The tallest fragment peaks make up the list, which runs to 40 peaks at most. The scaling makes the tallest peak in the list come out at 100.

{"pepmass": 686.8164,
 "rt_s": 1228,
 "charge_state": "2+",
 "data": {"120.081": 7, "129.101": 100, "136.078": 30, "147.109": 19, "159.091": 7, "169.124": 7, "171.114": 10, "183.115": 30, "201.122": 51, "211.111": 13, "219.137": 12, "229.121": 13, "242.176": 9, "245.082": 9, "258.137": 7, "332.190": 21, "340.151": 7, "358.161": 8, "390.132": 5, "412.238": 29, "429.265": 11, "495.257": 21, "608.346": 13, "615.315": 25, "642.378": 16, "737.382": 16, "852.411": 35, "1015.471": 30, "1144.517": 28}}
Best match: EVEYDELYGQK
Estimated confidence: very strong
Modified residues: none | Elemental formula: C61H89N13O23 | Calculated monoisotopic mass: 1371.6194 Da | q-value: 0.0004 | Neutral mass: 1371.618 Da
Interpreted peaks: 129.10 (y_1-H2O); 201.12 (a_2); 852.41 (y_7); 1015.47 (y_8); 136.08 (Imm-Y); 1144.52 (y_9); 495.26 (y_4); 332.19 (y_3); 737.38 (y_6); 229.12 (b_2); 608.35 (y_5); 211.11 (b_2-H2O); 358.16 (b_3); 340.15 (b_3-H2O)

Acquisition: Proteins were subjected to digestion with trypsin.